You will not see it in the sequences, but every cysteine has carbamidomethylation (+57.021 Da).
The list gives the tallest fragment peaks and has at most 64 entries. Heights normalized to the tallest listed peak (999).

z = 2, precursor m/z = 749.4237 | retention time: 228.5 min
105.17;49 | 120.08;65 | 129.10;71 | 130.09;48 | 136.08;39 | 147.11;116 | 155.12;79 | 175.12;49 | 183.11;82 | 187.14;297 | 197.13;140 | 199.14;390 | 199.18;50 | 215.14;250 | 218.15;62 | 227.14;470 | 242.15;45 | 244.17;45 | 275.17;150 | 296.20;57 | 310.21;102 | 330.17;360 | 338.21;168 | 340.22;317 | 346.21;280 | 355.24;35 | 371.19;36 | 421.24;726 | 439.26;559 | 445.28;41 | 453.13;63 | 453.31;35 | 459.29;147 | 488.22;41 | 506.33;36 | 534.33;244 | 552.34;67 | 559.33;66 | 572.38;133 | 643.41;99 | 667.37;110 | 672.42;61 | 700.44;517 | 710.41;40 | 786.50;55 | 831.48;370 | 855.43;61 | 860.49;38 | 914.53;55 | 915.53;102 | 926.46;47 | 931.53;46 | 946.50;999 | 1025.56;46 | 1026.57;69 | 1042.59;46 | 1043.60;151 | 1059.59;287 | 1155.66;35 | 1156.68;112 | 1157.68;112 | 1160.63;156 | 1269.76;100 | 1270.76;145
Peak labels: {"147.11": "y(1)", "218.15": "y(2)", "275.17": "y(3)", "346.21": "y(4)", "459.29": "y(5)", "572.38": "y(6)", "643.41": "y(7)", "700.44": "y(8)", "831.48": "y(9)", "946.50": "y(10)", "1059.59": "y(11)", "1160.63": "y(12)", "338.21": "b(3)", "439.26": "b(4)", "552.34": "b(5)", "667.37": "b(6)", "855.43": "b(8)", "926.46": "b(9)", "129.10": "y(1)-18", "130.09": "y(1)-17", "421.24": "b(4)-18", "534.33": "b(5)-18", "197.13": "a(2)", "310.21": "a(3)", "187.14": "int IT-28", "215.14": "int IT", "242.15": "int GAL", "330.17": "int TLD", "355.24": "int GALI"}
Candidate sequences:
1) [Gln->pyro-Glu]-QLITLDMGALIAGAK | high
Mass error: +3.7 ppm | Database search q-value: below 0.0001 | Observed mass: 1496.833 Da | Stretches of unproven order: Q1-I3

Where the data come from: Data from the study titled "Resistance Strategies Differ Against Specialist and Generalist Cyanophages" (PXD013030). Experimental condition: organism: Synechococcus; treatment: cyanophage infection. Protease used: trypsin. Instrument: Q Exactive (fragmentation by HCD).